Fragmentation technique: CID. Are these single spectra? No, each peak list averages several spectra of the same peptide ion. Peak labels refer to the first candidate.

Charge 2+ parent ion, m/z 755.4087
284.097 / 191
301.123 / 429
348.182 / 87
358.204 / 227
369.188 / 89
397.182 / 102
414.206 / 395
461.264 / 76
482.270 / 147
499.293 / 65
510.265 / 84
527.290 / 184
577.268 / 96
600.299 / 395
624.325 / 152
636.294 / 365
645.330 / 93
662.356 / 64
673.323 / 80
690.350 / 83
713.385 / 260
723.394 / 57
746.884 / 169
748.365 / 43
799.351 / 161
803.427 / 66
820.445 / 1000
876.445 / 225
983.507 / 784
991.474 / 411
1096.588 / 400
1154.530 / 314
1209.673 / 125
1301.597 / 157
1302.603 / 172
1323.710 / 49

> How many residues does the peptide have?
12 residues.

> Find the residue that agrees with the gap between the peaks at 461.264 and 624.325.
Measured gap 163.061 versus residue mass 163.063: a match to tyrosine (Y).

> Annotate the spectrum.
820.45 y7
983.51 y8
301.12 b2
1096.59 y9
414.21 b3
284.10 b2-17
527.29 b4
746.88 precursor-17^2
624.33 y5
1209.67 y10
397.18 b3-17
348.18 y3
510.27 b4-17
690.35 b5
673.32 b5-17
461.26 y4
499.29 a4
662.36 y11^2
723.39 y6
1323.71 y11

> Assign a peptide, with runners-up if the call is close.
  WNIIYPVYLNSK (0.99)